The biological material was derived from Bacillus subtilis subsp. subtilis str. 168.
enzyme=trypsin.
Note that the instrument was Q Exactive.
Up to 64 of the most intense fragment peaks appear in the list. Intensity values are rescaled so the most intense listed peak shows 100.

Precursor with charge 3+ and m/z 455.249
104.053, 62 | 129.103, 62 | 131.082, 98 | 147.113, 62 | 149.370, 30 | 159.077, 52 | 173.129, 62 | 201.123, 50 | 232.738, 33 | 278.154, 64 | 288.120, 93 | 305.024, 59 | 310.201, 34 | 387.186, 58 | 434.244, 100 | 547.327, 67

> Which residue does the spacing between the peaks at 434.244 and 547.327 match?
The two peaks differ by 113.083; this matches leucine or isoleucine (L/I), residue mass 113.084.

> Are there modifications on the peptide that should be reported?
The answer is no.

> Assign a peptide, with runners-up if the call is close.
SAEVMVSILGVMK (prob. 0.99)

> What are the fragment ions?
- imm. M, 104.05
- y1-H2O, 129.10
- a2, 131.08
- y1, 147.11
- b2, 159.08
- int(SI-CO), 173.13
- int(SI), 201.12
- y2, 278.15
- b3, 288.12
- b4, 387.19
- y4, 434.24
- y5, 547.33

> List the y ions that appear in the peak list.
y1, y2, y4 and y5.

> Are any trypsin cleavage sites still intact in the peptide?
No, none.

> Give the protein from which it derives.
Surfactin synthase subunit 2 (srfAB, Q04747), residues 1556 to 1568.